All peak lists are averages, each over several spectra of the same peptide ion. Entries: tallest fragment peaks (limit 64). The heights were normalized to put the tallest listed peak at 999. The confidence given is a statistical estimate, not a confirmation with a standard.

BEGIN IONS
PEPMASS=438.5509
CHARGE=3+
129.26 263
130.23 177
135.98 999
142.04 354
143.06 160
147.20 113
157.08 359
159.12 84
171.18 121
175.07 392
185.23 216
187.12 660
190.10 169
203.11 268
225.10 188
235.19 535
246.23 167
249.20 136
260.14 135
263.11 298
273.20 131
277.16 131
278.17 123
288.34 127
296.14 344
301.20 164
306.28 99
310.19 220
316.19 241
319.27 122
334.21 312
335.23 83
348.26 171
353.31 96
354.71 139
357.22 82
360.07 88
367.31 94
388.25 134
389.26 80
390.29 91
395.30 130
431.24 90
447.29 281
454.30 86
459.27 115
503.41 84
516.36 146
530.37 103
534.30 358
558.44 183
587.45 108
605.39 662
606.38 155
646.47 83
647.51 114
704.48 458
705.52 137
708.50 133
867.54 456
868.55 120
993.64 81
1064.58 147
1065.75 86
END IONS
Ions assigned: 135.98 [Y immonium], 605.39 [y_5+], 235.19 [a_2+], 704.48 [y_6+], 867.54 [y_7+], 534.30 [y_4+], 334.21 [b_3+], 263.11 [b_2+], 447.29 [y_3+ or b_4+], 316.19 [b_3-H2O+], 310.19 [y_2+], 606.38 [y_5+ isotope], 516.36 [y_4-H2O+], 705.52 [y_6+ isotope], 395.30 [y_10+++], 868.55 [y_7+ isotope], 147.20 [y_1+]
Rank 1: MMALYVASHYK, probability 0.99
Calculated monoisotopic mass: 1312.6308 Da; Matched intensity: 43%; Bonds covered: 9 of 10

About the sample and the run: The sample was obtained from Zea mays. Fragmentation method: HCD. Fragment tolerance: 0.5 m/z.